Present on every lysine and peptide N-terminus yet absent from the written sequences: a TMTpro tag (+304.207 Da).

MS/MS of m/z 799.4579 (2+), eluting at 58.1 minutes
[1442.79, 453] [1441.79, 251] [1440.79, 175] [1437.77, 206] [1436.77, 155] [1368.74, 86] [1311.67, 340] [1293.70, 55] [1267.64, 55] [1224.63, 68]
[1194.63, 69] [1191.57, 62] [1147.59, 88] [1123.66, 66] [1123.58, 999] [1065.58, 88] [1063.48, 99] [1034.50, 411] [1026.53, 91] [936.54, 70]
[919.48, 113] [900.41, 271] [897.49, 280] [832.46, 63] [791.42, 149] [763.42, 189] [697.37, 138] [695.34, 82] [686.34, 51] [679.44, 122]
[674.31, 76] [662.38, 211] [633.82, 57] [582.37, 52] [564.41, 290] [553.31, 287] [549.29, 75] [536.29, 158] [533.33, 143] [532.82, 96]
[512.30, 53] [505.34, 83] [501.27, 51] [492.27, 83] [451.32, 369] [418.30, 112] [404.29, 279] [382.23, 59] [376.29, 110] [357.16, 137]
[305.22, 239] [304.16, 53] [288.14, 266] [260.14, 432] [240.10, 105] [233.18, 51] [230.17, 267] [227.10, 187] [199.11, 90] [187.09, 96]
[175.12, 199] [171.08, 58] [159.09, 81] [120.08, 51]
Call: VEEEQDLK
Chance of being right: 0.99
Modified residues: only the fixed ones
Species: Mus musculus
Measured neutral mass: 1596.901 Da
Order not fixed by the main ion series: none
What each peak is:
[1442.79, 453](unassigned) [1441.79, 251](unassigned) [1440.79, 175](unassigned) [1437.77, 206](unassigned) [1436.77, 155](unassigned) [1368.74, 86](unassigned) [1311.67, 340](unassigned) [1293.70, 55](unassigned) [1267.64, 55](unassigned) [1224.63, 68](unassigned)
[1194.63, 69](y7) [1191.57, 62](unassigned) [1147.59, 88](b7) [1123.66, 66](unassigned) [1123.58, 999](unassigned) [1065.58, 88](y6) [1063.48, 99](unassigned) [1034.50, 411](b6) [1026.53, 91](unassigned) [936.54, 70](y5)
[919.48, 113](b5) [900.41, 271](unassigned) [897.49, 280](unassigned) [832.46, 63](unassigned) [791.42, 149](b4) [763.42, 189](a4) [697.37, 138](unassigned) [695.34, 82](unassigned) [686.34, 51](unassigned) [679.44, 122](y3)
[674.31, 76](unassigned) [662.38, 211](b3) [633.82, 57](unassigned) [582.37, 52](unassigned) [564.41, 290](y2) [553.31, 287](unassigned) [549.29, 75](unassigned) [536.29, 158](unassigned) [533.33, 143](b2) [532.82, 96](unassigned)
[512.30, 53](unassigned) [505.34, 83](a2) [501.27, 51](unassigned) [492.27, 83](unassigned) [451.32, 369](y1) [418.30, 112](unassigned) [404.29, 279](b1) [382.23, 59](unassigned) [376.29, 110](a1) [357.16, 137](unassigned)
[305.22, 239](intact tag) [304.16, 53](unassigned) [288.14, 266](unassigned) [260.14, 432](unassigned) [240.10, 105](unassigned) [233.18, 51](unassigned) [230.17, 267](unassigned) [227.10, 187](unassigned) [199.11, 90](unassigned) [187.09, 96](unassigned)
[175.12, 199](unassigned) [171.08, 58](unassigned) [159.09, 81](unassigned) [120.08, 51](unassigned)

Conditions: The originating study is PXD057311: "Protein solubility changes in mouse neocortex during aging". Taxon: Mus musculus. Experimental condition: run type: fraction series; material: neocortex; fraction: basic pH fraction 30. For digestion, trypsin was used. Spectra from Orbitrap Exploris 480, fragmentation method HCD.